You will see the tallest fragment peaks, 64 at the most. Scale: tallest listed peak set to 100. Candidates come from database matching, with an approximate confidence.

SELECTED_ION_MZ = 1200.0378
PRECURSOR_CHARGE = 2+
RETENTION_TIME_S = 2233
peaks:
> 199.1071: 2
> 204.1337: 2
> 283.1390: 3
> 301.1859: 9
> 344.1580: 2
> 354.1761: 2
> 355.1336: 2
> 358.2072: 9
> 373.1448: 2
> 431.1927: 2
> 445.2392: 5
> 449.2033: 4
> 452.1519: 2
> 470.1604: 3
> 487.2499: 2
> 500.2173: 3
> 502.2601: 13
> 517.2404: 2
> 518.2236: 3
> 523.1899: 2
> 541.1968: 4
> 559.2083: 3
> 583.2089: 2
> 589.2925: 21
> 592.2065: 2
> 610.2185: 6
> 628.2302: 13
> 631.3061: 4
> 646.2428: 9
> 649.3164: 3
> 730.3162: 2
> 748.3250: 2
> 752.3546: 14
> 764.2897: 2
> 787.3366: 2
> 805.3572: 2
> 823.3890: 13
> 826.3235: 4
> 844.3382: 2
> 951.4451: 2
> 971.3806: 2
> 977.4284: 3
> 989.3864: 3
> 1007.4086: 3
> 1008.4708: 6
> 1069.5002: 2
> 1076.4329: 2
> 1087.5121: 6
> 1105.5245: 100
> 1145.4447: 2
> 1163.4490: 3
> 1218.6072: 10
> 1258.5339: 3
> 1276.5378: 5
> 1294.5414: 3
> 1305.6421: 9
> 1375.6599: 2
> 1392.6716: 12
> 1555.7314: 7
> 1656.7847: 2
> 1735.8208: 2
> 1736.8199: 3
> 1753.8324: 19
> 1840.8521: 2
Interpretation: ASN(deam)GGGGGSPTYSSLPGQAYSGSGPGK
ID confidence: 0.85
Other contenders: none
Calculated mass: 2398.0673 Da | Precursor mass error: -2.6 ppm | Matched intensity: 85% | Bonds covered: 18 of 26 | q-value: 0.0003 | Protein's organism: Phaeodactylum tricornutum | Neutral mass: 2398.061 Da | Order not fixed by the main ion series: A1-G8, G26-K27
Annotated peaks: internal PT (199.11); y2 (204.13); internal PGQ (283.14); y3 (301.19); internal PGQA (354.18); y4 (358.21); y5 (445.24); internal SPTY (449.20); y6 (502.26); internal PGQAY (517.24); b8-H2O (541.20); b8 (559.21); y7 (589.29); b9-H2O (628.23); b9 (646.24); internal PTYSSL (649.32); y8 (752.35); y9 (823.39); b11-H2O (826.32); b11 (844.34); y10 (951.45); b12-H2O (989.39); b12 (1007.41); y11 (1008.47); b13-H2O (1076.43); y12-H2O (1087.51); y12 (1105.52); b14-H2O (1163.45); y13 (1218.61); b15-H2O (1276.54); b15 (1294.54); y14 (1305.64); y15 (1392.67); y16 (1555.73); y17 (1656.78); y18-H2O (1735.82); y18-NH3 (1736.82); y18 (1753.83); y19 (1840.85)

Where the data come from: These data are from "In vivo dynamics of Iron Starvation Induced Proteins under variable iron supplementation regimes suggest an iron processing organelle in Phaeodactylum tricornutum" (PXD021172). The sample derives from Phaeodactylum tricornutum. Experimental condition: material: cells. Proteins were subjected to digestion with trypsin. The instrument was Q Exactive Plus.